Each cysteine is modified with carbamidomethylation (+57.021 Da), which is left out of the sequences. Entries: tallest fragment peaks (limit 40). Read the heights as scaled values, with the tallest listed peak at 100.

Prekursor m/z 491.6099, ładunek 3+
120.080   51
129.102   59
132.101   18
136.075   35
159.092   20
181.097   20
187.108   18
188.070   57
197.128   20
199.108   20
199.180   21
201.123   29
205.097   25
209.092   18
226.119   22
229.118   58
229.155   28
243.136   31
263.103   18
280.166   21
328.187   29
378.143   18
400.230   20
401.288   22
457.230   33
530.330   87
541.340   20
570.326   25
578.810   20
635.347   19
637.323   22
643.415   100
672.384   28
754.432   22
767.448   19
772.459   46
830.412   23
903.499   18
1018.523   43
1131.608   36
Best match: VNKLDMEIERIL
Chance of being right: 99%
Alternatives: none close
Precursor mass error: +0.7 ppm
Explained intensity: 34%
Bonds covered: 8 of 11
Protein: Cytoplasmic dynein 1 heavy chain 1 (DYNC1H1, Q14204)
Protein positions: 900-911
Protein's organism: Homo sapiens
Residues whose order the peaks leave open: V1-K3, R10-I11
Annotation: 132.10 is y1 | 401.29 is y3 | 530.33 is y4 | 570.33 is b5 | 643.42 is y5 | 772.46 is y6 | 830.41 is b7 | 903.50 is y7 | 1018.52 is y8 | 1131.61 is y9

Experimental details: The sample comes from Homo sapiens. Enzyme: chymotrypsin. Instrument used: Orbitrap Eclipse. Fragmentation used: HCD.